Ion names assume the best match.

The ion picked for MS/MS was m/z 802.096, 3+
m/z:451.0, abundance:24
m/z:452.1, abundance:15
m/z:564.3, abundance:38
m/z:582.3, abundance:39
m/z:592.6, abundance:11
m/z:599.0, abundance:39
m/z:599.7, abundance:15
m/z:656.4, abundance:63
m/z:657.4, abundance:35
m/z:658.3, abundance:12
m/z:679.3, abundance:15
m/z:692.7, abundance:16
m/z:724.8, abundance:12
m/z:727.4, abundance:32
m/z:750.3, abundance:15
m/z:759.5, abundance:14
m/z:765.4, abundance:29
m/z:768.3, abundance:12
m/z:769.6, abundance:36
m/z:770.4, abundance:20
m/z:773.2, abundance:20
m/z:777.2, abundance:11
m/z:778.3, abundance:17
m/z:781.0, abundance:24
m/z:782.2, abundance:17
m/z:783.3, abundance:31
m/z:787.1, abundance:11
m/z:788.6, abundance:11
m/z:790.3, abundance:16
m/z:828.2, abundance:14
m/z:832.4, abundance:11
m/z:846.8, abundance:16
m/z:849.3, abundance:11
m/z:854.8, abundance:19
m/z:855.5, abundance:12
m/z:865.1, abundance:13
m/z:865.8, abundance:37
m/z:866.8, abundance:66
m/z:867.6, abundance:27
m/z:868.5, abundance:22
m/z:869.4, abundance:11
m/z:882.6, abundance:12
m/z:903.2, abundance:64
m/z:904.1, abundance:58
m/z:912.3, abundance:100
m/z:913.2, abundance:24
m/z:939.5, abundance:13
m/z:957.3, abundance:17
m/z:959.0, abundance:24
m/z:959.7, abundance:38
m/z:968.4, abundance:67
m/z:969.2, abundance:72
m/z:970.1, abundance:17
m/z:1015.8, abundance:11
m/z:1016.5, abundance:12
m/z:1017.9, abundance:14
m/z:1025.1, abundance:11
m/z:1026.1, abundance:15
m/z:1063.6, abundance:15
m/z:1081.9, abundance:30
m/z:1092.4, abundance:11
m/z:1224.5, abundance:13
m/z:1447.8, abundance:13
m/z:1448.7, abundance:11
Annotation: 564.3 -> y11^2 | 656.4 -> y6 | 657.4 -> y6 iso1 | 724.8 -> b14^2 | 727.4 -> y7 | 769.6 -> y15^2 | 854.8 -> y17^2 | 912.3 -> y18^2 | 939.5 -> y9-H2O | 968.4 -> y19^2 | 1025.1 -> y20^2 | 1081.9 -> y21^2 | 1447.8 -> b14 | 1448.7 -> b14 iso1
Best candidate: EILLLDVAPLSLGIETAGGM[Oxidation]M[Oxidation]TK, probability 0.99
Modifications: oxidation on M20 and oxidation on M21; Formula: C105H182N24O35S2; Precursor neutral mass: 2403.266 Da; Stretches of unproven order: E1-I2, V7-A8, P9-L12, G13-I14, E15-T16, G18-K23

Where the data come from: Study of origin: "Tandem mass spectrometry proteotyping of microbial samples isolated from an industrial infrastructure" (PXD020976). Cell pellets lysed in LDS buffer with bead-beating, short SDS-PAGE migration, in-gel trypsin digestion, nanoLC C18 gradient, LTQ-Orbitrap XL MS/MS. The proteins were cleaved with trypsin. Expect fragment mass errors of up to 0.5 m/z.